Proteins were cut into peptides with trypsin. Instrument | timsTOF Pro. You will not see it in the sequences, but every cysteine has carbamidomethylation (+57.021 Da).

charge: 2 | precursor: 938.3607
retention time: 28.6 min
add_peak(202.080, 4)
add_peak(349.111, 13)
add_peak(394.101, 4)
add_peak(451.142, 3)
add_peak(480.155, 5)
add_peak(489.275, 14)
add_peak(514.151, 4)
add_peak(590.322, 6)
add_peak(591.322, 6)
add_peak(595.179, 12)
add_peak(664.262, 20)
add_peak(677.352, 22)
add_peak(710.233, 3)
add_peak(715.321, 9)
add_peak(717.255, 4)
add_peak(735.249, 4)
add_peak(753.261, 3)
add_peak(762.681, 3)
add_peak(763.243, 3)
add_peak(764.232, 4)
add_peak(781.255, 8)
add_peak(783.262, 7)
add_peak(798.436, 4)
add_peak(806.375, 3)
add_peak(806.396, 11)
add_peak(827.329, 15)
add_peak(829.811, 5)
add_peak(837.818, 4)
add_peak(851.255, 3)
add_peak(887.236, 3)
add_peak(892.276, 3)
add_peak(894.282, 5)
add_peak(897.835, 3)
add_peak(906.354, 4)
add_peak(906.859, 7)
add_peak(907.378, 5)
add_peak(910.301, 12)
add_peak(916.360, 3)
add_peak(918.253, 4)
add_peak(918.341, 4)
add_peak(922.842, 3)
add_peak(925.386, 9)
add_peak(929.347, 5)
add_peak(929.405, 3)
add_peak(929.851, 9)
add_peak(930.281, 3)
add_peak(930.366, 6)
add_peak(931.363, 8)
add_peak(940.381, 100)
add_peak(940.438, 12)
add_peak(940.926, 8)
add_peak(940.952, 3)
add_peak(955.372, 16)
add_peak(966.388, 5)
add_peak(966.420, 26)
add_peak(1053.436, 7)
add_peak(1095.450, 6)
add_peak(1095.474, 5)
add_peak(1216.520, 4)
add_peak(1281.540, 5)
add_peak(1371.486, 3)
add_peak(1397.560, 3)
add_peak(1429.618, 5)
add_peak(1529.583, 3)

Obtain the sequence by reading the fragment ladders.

Precursor: m/z 938.3607; charge: 2+; neutral mass: 1874.707 Da.

y fragments, read from the C-terminus, starting with one water and one proton (19.018):
y? 489.275: +470.257 = a gap, not read here
y? 590.322: +101.047 = T
y? 677.352: +87.030 = S
y? 806.396: +129.044 = E
y? 966.420: +160.024 = C(+57.02)
y? 1095.474: +129.054 = E
y? 1281.540: +186.066 = W
Interval from the last y ion to the full peptide (MH+): 594.17 = a gap, not read here

b ions, from the N-terminus, starting at a proton (1.007):
b2 202.080: +201.073 = perhaps N + S (order unknown)
b3 349.111: +147.031 = M(+15.99)
b4 480.155: +131.044 = M
b5 595.179: +115.024 = D
b6 781.255: +186.076 = W
b7 910.301: +129.046 = E

Together the steps give <gap 201.073>M[Oxidation]MDWECEST<gap 470.257>, with each open stretch written as its mass.

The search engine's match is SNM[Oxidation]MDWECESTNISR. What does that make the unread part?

The gap of 201.073 is SN, calculated 201.075.
The gap of 470.257 is NISR, calculated 470.260.
Its calculated mass is 1874.723 Da, and the precursor gives 1874.707.

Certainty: 90%
Alternatives: SNMM[Oxidation]DWECESTNISR, probability 10%
Peak labels (first sequence):
- y4, 489.275
- y5, 590.322
- y6, 677.352
- y7, 806.396
- y8, 966.420
- y9, 1095.474
- y10, 1281.540
- y13^2, 837.818
- b2, 202.080
- b3, 349.111
- b4, 480.155
- b5, 595.179
- b6, 781.255
- b7, 910.301
- b6-CH4SO, 717.255
- b6-H2O, 763.243
- b6-NH3, 764.232
- b7-H2O, 892.276
- a6, 753.261
- prec-H2O^2, 929.347
- prec-NH3^2, 929.851